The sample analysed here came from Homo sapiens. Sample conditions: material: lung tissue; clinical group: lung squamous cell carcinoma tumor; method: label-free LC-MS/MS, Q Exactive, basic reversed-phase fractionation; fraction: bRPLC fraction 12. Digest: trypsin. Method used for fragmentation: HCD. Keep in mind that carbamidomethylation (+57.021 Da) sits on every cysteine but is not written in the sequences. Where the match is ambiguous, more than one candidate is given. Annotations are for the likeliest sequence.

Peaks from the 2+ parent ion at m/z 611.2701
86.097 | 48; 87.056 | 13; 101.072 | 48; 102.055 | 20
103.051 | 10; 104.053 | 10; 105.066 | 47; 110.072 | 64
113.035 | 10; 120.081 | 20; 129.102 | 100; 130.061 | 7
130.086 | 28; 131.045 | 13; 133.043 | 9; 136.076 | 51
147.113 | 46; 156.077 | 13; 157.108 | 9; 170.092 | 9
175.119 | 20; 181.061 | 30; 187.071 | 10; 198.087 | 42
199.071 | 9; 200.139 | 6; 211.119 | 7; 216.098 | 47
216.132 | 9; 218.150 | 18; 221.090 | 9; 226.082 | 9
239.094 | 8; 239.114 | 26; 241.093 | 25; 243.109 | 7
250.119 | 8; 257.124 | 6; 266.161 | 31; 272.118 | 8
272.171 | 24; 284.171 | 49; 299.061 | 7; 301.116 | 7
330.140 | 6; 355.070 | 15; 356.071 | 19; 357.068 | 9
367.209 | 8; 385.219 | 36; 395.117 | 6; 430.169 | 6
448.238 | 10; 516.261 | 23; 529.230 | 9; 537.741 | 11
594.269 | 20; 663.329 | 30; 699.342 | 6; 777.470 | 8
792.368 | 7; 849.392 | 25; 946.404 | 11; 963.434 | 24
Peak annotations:
| m/z | ion |
|---|---|
| 87.056 | imm N |
| 101.072 | imm Q |
| 102.055 | imm E |
| 103.051 | a1+ |
| 104.053 | imm M |
| 110.072 | imm H |
| 120.081 | imm F |
| 129.102 | y1-H2O+ |
| 130.086 | y1-NH3+ |
| 131.045 | b1+ |
| 147.113 | y1+ |
| 241.093 | b2-H2O+ |
| 266.161 | y2-H2O+ |
| 284.171 | y2+ |
| 301.116 | NGE internal |
| 367.209 | y3-H2O+ |
| 385.219 | y3+ |
| 430.169 | b4+ |
| 516.261 | y4+ |
| 537.741 | y9-NH3++ |
| 663.329 | y5+ |
| 792.368 | y6+ |
| 849.392 | y7+ |
| 946.404 | y8-NH3+ |
| 963.434 | y8+ |
Top candidate: (+43.01)-SQNGEFMTHK (99%)
Mods: carbamylation on the N-terminus | Formula: C50H76N16O18S | Precursor mass error: +1.0 ppm | Intensity explained: 52% | Source protein: Caldesmon (CALD1, Q05682) | Location: 493-502 | Species: Homo sapiens | Observed mass: 1220.526 Da